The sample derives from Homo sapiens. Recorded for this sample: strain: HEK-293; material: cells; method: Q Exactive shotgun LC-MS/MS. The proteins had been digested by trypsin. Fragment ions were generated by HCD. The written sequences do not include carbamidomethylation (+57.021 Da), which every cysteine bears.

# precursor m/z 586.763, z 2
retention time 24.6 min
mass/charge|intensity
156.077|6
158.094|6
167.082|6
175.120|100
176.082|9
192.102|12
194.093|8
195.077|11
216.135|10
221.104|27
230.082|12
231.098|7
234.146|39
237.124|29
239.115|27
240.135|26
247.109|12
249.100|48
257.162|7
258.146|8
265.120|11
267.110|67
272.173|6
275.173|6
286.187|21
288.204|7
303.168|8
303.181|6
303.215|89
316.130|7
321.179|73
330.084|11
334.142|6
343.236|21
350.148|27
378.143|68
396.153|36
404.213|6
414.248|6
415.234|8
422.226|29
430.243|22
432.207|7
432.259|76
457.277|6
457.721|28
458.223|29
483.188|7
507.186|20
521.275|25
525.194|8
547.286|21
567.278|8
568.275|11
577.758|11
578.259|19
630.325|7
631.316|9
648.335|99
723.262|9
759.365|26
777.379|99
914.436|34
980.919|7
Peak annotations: y1 +R at 175.120, y2 +K at 303.215, y3 +E at 432.259, y4 +D at 547.286, y5 +T at 648.335, y6 +E at 777.379, y7 +H at 914.436, y7(2+) at 457.721, b3 +EEH at 396.153, b4 +E at 525.194, y1-17 at 158.094, y2-17 at 286.187, y3-18 at 414.248, y3-17 at 415.234, y5-18 at 630.325, y6-18 at 759.365, b3-18 at 378.143, b4-18 at 507.186, b6-18 at 723.262, a2 at 231.098, precursor-18(2+) at 577.758, int(EH-28) at 239.115, int(EK-18) at 240.135, int(EH-18) at 249.100, int(EK) at 258.146, int(EH) at 267.110, int(HETD) at 483.188, y7(2+)+i at 458.223
First choice: EEHETDEKR
Posterior probability: 99%
Mods: none
Calculated monoisotopic mass: 1171.5105 Da
Bond coverage: 7 of 8
From protein: U2 snRNP-associated SURP motif-containing protein (U2SURP, O15042)
Residues: 146-154
Species: Homo sapiens